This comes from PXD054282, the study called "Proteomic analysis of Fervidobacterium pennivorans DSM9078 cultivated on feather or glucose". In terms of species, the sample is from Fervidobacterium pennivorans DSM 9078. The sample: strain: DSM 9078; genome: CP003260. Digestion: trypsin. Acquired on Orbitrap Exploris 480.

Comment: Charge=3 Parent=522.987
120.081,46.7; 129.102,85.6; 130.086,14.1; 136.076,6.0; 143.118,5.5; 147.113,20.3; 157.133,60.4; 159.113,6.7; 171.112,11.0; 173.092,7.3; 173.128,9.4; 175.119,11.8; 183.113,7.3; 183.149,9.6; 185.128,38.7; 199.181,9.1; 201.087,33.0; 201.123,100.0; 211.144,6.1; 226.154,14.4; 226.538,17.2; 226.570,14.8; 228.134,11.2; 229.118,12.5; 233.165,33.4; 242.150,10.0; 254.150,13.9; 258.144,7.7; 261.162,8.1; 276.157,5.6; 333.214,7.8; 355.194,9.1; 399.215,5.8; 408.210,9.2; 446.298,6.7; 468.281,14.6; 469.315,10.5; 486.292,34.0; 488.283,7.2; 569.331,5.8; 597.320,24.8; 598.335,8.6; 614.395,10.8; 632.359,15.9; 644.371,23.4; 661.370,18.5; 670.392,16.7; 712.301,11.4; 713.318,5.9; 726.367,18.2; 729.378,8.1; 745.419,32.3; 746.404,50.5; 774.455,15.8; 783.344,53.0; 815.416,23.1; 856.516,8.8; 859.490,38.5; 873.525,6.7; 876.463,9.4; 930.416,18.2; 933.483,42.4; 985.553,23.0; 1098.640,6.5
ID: KVAGLIEEIKPLEK
Assignment confidence: near certain
Formula: C72H127N17O21 | Theoretical neutral mass: 1565.9392 Da | Share of listed intensity explained: 23% | Bonds covered: 8 of 13 | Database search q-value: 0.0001 | From protein: DNA polymerase III PolC-type (polC, H9UEM6) | Location: 756-769 | Organism: Fervidobacterium pennivorans | Precursor neutral mass: 1565.939 Da | Order taken from the database: K1-V2, A3-L5, E8-I9, P11-L12
Annotated peaks: 147.113 y1, 276.157 y2, 486.292 y4, 614.395 y5, 856.516 y7, 985.553 y8, 1098.640 y9, 670.392 y12^2, 469.315 b5, 129.102 y1-H2O, 130.086 y1-NH3, 258.144 y2-H2O, 468.281 y4-H2O, 211.144 b2-NH3, 226.154 b5-H2O^2
Probably mixed in: IGMTGVELAR (2+, m/z 523.79): 171.112 b2, 175.119 y1, 488.283 y4, 644.371 y6, 745.419 y7, 876.463 y8, 933.483 y9